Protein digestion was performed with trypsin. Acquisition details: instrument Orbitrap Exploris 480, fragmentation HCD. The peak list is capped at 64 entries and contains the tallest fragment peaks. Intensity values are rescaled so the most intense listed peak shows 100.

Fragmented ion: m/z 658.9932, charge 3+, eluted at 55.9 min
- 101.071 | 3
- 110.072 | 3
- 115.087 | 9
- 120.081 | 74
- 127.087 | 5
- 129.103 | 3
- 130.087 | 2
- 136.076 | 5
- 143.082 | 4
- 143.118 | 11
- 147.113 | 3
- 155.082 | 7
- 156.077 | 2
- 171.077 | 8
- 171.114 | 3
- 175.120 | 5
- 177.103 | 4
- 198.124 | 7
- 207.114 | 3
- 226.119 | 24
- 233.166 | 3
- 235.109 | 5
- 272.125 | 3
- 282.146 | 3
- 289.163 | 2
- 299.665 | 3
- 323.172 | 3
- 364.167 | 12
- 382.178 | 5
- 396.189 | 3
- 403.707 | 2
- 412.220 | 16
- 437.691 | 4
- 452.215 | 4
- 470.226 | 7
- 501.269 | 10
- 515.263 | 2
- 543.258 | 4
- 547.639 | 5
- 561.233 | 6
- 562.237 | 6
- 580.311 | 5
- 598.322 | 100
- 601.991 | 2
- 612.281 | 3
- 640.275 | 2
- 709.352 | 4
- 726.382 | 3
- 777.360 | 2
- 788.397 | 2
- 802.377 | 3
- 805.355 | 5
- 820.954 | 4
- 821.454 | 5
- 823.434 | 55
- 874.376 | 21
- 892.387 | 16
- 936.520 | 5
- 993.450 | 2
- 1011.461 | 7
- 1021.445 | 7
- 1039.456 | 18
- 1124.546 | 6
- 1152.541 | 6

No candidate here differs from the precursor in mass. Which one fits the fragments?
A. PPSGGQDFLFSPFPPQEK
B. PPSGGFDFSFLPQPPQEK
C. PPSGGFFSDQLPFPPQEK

Answer: B

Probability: 99%
Explained peaks:
- 101.071: imm(Q)
- 120.081: imm(F)
- 129.103: y1-H2O
- 130.087: y1-NH3
- 147.113: y1
- 177.103: b2-H2O
- 198.124: int. PQ-CO
- 207.114: int. FS-CO
- 226.119: int. PQ
- 235.109: int. FS
- 282.146: b3
- 299.665: y5^2
- 323.172: int. PQP
- 364.167: int. FSF-H2O
- 382.178: int. FSF
- 396.189: b5
- 403.707: y7-NH3^2
- 412.220: y7^2
- 452.215: int. PPQE
- 501.269: y4
- 515.263: a6
- 543.258: b6
- 561.233: int. PSGGFD
- 580.311: y5-H2O
- 598.322: y5
- 640.275: b7-H2O
- 709.352: y6-NH3
- 726.382: y6
- 777.360: a8
- 805.355: b8
- 823.434: y7
- 874.376: b9-H2O
- 892.387: b9
- 936.520: y8
- 1011.461: a10
- 1021.445: b10-H2O
- 1039.456: b10
- 1124.546: a11
- 1152.541: b11